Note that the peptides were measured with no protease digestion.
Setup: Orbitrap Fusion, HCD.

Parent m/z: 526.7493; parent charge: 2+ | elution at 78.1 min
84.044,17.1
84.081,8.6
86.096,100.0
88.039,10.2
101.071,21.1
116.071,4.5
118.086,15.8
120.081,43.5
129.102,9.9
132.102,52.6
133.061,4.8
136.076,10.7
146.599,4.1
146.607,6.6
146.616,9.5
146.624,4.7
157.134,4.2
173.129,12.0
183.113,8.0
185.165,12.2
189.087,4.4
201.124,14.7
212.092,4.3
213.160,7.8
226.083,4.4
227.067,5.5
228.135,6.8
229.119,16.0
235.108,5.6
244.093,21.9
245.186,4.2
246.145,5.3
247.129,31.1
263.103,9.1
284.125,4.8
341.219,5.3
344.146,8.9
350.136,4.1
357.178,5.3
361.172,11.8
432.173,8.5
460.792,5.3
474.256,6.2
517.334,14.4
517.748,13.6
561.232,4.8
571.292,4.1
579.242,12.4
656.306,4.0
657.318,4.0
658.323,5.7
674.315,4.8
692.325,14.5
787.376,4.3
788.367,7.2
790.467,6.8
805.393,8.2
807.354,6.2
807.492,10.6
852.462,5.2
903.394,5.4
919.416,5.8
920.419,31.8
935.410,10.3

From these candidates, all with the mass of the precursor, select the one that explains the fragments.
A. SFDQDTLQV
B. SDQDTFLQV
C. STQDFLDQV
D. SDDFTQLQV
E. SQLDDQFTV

C, peptide STQDFLDQV.

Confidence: firm
Assignments: imm Q-NH3 (84.044) | imm L/I (86.096) | imm D (88.039) | imm Q (101.071) | y1 (118.086) | imm F (120.081) | b2 (189.087) | y2-H2O (228.135) | y2-NH3 (229.119) | y2 (246.145) | y3-NH3 (344.146) | internal LDQ (357.178) | y3 (361.172) | b4 (432.173) | y4 (474.256) | parent-H2O++ (517.748) | b5-H2O (561.232) | b5 (579.242) | b6-H2O (674.315) | b6 (692.325) | b7 (807.354) | b8 (935.410)